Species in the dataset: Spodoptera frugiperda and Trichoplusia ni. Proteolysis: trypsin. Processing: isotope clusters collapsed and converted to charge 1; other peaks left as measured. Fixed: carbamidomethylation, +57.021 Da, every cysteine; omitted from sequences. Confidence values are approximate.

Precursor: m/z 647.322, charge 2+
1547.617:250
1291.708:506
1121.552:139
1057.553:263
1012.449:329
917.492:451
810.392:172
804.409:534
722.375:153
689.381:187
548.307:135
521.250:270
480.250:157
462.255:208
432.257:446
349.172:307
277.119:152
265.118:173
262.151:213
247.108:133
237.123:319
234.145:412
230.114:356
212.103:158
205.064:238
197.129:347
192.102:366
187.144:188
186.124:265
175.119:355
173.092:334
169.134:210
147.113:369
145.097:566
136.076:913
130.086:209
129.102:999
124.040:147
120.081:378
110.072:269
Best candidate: TAGM[Oxidation]IDNIIDSK, 99%
Intensity explained: 44%
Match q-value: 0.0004
Termini: one end was not made by the enzyme
Assignments:
mz,ion
129.102,y1-H2O
145.097,a2
804.409,y7
917.492,y8
234.145,y2
147.113,y1
230.114,b3
173.092,b2
349.172,y3
1057.553,y10-CH4SO
130.086,y1-NH3
462.255,y4
689.381,y6
212.103,b3-H2O
1121.552,y10